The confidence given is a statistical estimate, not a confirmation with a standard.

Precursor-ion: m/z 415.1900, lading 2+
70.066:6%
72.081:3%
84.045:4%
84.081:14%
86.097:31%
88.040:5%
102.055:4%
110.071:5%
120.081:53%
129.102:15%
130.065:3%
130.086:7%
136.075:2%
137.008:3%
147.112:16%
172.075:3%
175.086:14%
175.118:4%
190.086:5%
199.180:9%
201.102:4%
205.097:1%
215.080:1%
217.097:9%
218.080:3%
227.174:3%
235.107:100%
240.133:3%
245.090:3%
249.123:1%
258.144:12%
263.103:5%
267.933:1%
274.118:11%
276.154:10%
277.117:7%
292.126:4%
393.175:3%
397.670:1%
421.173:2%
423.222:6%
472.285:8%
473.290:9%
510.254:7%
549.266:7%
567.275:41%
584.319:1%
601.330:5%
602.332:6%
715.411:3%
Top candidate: DFGSFEK (confidence 99%)
Modified residues: none | Chemical formula: C38H52N8O13 | Theoretical neutral mass: 828.3654 Da | Cleavages seen: 5 of 6 | Neutral mass: 828.365 Da
Peak assignments: 235.107 [a2]; 120.081 [Imm-F]; 567.275 [y5]; 147.112 [y1]; 129.102 [y1-H2O]; 84.081 [Imm-K-NH3]; 258.144 [y2-H2O]; 276.154 [y2]; 130.086 [y1-NH3]; 549.266 [y5-H2O]; 510.254 [y4]; 277.117 [internal FE]; 423.222 [y3]; 88.040 [a1]; 263.103 [b2]; 84.045 [Imm-E-H2O]; 292.126 [a3]; 102.055 [Imm-E]; 245.090 [b2-H2O]; 421.173 [internal GSFE]; 249.123 [internal FE-CO]; 205.097 [internal FG]

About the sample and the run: Species in the dataset: Macaca mulatta and Rattus norvegicus. Sample conditions: material: dorsolateral prefrontal cortex; time: 25.3 years of age; age group: aged; extract: heat-stable fraction, total lysate (unenriched). Protein digestion was performed with trypsin. These spectra were measured on Q Exactive.